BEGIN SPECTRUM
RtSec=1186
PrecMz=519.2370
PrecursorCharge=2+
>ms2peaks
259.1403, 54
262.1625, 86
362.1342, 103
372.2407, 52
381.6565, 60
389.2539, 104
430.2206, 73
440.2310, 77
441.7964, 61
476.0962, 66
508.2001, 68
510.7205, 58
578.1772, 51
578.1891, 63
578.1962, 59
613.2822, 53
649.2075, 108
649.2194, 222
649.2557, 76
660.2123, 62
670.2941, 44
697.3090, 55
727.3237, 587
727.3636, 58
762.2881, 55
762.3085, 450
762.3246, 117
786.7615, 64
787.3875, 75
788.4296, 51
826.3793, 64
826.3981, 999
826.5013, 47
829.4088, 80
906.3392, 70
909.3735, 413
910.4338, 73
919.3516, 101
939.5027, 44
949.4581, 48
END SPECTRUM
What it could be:
1. KFIAY(ph)C(cam)R	0.98
PTMs: phosphorylation on Y5 and carbamidomethylation on C6 | Formula: C44H69N12O13PS | Calculated mass: 1036.4565 Da | Bond coverage: 4 of 6 | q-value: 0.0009 | From protein: DNA replication licensing factor MCM5 (MCM5, P33992) | Residues: 561-567 | Organism: Homo sapiens
Assignments: 578.18 = y3, 649.22 = y4, 762.31 = y5, 381.66 = y5^2, 909.37 = y6, 389.25 = b3, 259.14 = b2-NH3, 510.72 = p-NH3^2

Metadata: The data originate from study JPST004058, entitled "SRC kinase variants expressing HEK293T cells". Organism of origin: Homo sapiens. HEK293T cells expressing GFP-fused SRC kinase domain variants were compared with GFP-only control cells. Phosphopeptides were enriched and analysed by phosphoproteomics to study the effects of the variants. Sample details: strain: HEK293T; material: cell lysate; extract: TiO2 phosphopeptide enrichment. The digesting enzyme was trypsin.